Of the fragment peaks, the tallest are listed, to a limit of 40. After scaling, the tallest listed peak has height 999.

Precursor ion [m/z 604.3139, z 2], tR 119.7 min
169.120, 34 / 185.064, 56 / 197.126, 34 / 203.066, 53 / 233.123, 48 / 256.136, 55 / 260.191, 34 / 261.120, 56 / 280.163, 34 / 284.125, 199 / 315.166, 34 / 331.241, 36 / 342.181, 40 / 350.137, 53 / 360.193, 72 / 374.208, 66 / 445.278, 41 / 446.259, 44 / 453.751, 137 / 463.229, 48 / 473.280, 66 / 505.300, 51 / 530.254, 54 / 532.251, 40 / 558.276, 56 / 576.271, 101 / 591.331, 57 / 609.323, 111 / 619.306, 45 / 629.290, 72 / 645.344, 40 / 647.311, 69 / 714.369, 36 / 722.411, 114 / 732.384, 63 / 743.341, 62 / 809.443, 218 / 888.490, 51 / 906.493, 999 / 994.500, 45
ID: DSVPSIYDALK (firm, 99%)
Modifications: none | Elemental formula: C54H86N12O19 | Calculated monoisotopic mass: 1206.6132 Da | Precursor error: +0.0 ppm | Bonds covered: 6 of 10 | Stretches of unproven order: D1-S2, D8-K11
Ions assigned: y4 at 446.259 | y5 at 609.323 | y6 at 722.411 | y7 at 809.443 | y8 at 906.493 | y8^2 at 453.751 | b2 at 203.066 | y8-H2O at 888.490 | b3-H2O at 284.125 | internal YDA at 350.137 | internal PSIYD at 576.271

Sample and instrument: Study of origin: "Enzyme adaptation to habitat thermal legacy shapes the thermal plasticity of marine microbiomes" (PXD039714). The sample: organism: marine sediment microbial community; material: marine sediment proteome. Protein cleavage by trypsin. Data acquired on TripleTOF 5600.